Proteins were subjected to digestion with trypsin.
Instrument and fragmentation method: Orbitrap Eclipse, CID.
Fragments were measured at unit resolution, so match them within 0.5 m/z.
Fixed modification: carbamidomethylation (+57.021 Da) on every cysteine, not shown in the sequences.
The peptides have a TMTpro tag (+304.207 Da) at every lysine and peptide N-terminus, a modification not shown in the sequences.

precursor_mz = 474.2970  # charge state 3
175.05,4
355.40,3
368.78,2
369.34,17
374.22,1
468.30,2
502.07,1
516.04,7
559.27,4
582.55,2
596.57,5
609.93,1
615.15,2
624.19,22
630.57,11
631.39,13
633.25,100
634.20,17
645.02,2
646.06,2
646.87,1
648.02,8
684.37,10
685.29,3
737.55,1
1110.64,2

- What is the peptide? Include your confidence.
  KPPVSER
Certainty: 0.95
Alternatives: none

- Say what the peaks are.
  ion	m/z
y1+	175.05
y6+	684.37
b1+	737.55
b1++	369.34
b4++	516.04
b5++	559.27
b6++	624.19
b6-H2O++	615.15
precursor-H2O+++	468.30
y6+ isotope	685.29

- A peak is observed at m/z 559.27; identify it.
  m/z 559.27, ion b5++, the first 5 residues (KPPVS), charge 2+.

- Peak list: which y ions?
  y1 and y6.